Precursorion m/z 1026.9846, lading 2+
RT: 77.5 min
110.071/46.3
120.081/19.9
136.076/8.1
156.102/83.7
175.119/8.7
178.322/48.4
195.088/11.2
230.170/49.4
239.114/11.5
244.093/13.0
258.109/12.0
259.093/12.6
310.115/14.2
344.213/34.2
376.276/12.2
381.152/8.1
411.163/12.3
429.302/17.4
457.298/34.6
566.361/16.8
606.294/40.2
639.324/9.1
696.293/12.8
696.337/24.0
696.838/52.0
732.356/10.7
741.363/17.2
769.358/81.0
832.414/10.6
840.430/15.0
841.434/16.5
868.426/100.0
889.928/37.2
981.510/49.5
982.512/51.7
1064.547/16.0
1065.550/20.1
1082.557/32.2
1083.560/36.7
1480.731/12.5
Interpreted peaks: 868.43 is b5+, 769.36 is b4+, 982.51 is b6+ isotope, 981.51 is b6+, 230.17 is whole tag, 110.07 is imm H, 606.29 is b3+, 1083.56 is b7+ isotope, 457.30 is b2+, 344.21 is b1+, 1082.56 is b7+, 696.34 is b10++, 1065.55 is b7-H2O+ isotope, 429.30 is a2+, 741.36 is a4+, 1064.55 is b7-H2O+, 840.43 is a5+, 310.12 is int(HGD), 244.09 is int(DQ), 259.09 is y2-NH3+, 411.16 is int(THGD), 258.11 is y2-H2O+, 239.11 is int(TH), 195.09 is int(HG), 381.15 is int(HGDA), 136.08 is imm Y
Sequence: [TMT6plex]-NIC[Methylthio]YVITHGDAK[Lactyl]DQE, probability 0.75; another sequence or form, probability 0.25
Observed mass: 2051.955 Da

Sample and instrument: Taxon: Mus musculus. Recorded for this sample: strain: C57BL/6J; material: quadriceps muscle; extract: TiO2 phosphopeptide enrichment (acetyl-lysine flow-through); sex: male; mixed groups: young, aged, aged + Corylin, pooled reference. enzyme=trypsin. Acquisition was done on Orbitrap Fusion Lumos.